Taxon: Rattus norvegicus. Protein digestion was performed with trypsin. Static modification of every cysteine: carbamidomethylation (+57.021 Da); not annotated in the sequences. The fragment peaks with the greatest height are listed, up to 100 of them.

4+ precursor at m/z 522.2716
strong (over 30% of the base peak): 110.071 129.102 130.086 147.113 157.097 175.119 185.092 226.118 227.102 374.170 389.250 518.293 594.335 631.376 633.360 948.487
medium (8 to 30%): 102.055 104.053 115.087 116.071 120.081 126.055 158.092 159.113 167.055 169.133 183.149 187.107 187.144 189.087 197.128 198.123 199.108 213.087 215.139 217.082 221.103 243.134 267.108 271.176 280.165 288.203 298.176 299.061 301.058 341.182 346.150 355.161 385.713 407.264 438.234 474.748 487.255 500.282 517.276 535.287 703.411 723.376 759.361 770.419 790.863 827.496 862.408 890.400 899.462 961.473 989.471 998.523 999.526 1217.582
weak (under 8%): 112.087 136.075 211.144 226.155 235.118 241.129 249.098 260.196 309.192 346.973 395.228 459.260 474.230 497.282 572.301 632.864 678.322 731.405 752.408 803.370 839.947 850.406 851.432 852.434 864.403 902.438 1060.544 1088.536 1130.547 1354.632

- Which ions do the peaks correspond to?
  y1 (147.113); y2 (260.196); y3 (407.264); y5 (633.360); y6 (770.419); y6 2+ (385.713); y7 (899.462); y8 (998.523); b2 (187.107); b9 (989.471); b10 (1088.536); y1-H2O (129.102); y1-NH3 (130.086); y4-H2O (518.293); y6-H2O (752.408); b17-H2O 2+ (961.473); a2 (159.113); a10 (1060.544); internal PEF (374.170); internal SETR (474.230); internal PEFL (487.255); immonium E (102.055); immonium M (104.053); immonium H (110.071); immonium R-NH3 (112.087); immonium F (120.081); y8 isotope (999.526)

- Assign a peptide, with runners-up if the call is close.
  VSETRPSTMVVEHPEFLK (99%)

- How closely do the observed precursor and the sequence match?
  Compared with the calculated m/z (522.2714), the error amounts to +0.4 ppm.

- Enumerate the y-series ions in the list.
  y1, y2, y3, y5, y6, y7 and y8.

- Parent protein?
  Gelsolin (Gsn, Q68FP1), residues 42 to 59.

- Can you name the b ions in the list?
  b2, b9 and b10.